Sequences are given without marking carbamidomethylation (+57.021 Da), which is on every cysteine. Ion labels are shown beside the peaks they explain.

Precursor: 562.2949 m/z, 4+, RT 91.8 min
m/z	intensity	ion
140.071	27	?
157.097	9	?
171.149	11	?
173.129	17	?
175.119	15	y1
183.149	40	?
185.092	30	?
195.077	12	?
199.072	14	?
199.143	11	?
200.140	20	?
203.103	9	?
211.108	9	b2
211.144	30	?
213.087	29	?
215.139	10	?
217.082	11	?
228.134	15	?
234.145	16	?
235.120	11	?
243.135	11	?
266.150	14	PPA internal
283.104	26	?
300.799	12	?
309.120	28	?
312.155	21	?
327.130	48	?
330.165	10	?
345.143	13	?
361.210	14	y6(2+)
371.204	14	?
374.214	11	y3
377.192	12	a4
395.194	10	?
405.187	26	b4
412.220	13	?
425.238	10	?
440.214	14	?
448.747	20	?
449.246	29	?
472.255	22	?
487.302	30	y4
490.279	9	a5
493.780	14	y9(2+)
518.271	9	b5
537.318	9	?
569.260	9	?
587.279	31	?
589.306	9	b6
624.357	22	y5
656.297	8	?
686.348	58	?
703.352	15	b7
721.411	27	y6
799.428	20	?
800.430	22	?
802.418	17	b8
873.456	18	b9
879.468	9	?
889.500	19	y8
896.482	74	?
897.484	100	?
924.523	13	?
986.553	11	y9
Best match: LN[Ammonia-loss]GHLANVAHYSPPAPHLQAR
Posterior probability: 60%
Neutral mass: 2245.150 Da

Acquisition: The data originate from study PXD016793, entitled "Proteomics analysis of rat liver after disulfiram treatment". Organism(s): Rattus norvegicus. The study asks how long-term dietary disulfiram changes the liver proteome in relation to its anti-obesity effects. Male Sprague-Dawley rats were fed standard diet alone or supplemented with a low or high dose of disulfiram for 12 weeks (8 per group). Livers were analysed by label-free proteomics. The peptides come from proteins digested with trypsin. Data were collected with HCD fragmentation on Q Exactive.